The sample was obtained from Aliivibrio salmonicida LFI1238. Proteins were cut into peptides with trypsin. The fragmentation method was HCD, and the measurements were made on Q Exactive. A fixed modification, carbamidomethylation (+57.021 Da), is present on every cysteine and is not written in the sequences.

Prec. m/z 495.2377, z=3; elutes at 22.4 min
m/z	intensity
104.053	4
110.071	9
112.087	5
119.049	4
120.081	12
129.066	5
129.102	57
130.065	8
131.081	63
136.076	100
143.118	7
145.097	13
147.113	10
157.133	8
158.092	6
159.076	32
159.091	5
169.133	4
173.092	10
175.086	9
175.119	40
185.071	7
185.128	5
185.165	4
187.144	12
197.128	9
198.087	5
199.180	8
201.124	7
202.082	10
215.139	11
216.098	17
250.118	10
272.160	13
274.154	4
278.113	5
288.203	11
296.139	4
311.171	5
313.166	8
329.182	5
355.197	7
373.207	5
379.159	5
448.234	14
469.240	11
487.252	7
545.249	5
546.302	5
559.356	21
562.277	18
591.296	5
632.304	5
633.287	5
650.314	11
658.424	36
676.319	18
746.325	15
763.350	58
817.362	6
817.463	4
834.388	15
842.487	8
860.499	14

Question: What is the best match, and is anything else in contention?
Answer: SALTNYASNNCLR [99%]

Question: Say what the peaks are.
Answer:
175.119  y1
288.203  y2
448.234  y3
562.277  y4
676.319  y5
763.350  y6
834.388  y7
159.076  b2
272.160  b3
373.207  b4
487.252  b5
650.314  b6
158.092  y1-NH3
545.249  y4-NH3
746.325  y6-NH3
817.362  y7-NH3
355.197  b4-H2O
469.240  b5-H2O
632.304  b6-H2O
633.287  b6-NH3
131.081  a2
157.133  int AL-CO
185.128  int AL
187.144  int LT-CO
197.128  int LT-H2O
198.087  int TN-H2O
202.082  int SN
215.139  int LT
216.098  int TN
250.118  int NY-CO
278.113  int NY
311.171  int LTN-H2O
329.182  int LTN
379.159  int TNY
112.087  imm R-NH3
136.076  imm Y